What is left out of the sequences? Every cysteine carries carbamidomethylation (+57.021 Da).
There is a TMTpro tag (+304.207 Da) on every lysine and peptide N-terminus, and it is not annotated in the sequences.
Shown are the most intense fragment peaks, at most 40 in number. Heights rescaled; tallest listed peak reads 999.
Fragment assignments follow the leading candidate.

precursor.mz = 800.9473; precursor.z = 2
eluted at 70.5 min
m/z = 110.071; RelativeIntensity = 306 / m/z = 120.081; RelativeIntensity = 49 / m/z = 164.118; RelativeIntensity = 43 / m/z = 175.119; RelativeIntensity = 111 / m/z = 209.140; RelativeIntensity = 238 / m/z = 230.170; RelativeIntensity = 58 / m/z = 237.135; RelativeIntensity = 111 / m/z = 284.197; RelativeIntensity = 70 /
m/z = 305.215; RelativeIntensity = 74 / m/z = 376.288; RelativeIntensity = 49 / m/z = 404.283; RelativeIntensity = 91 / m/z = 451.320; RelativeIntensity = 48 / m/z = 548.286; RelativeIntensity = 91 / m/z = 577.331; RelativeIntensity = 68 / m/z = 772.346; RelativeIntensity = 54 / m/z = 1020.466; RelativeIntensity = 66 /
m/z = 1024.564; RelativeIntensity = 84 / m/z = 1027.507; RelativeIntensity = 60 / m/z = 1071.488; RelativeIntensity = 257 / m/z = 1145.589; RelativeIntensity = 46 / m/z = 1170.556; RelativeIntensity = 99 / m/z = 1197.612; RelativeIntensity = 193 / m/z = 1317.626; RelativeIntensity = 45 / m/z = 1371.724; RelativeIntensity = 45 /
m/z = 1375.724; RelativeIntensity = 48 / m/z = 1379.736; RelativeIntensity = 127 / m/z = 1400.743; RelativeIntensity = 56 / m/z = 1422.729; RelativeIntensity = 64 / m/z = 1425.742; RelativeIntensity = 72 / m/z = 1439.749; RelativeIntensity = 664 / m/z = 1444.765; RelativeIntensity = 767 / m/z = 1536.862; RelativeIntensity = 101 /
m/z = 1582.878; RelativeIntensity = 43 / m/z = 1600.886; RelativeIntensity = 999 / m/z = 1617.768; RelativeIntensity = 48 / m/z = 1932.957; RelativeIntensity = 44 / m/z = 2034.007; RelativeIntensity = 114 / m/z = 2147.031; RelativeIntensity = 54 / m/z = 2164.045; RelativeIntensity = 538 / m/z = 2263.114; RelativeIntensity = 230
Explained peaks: y1 +R (175.119); y5 (577.331); y9 (1027.507); y11 +GL (1197.612); b1 +V (404.283); b7 (1024.564); a1 (376.288); prec (1600.886); tag ion (305.215)
Sequence: VGLYTGEISTTR [0.90]
Modified residues: only the fixed ones | Chemical formula: C64[13C]7H118N16[15N]2O23 | Calculated monoisotopic mass: 1599.8793 Da | Mass error: +0.5 ppm | Intensity explained: 27% | Cleavages seen: 4 of 11 | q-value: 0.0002 | Residues whose order the peaks leave open: G2-L3, Y4-E7, I8-T11

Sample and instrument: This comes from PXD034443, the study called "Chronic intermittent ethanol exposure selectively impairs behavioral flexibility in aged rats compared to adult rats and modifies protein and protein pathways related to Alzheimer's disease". The analysed material came from Rattus norvegicus. The proteins underwent trypsin digestion. Acquired on Q Exactive HF.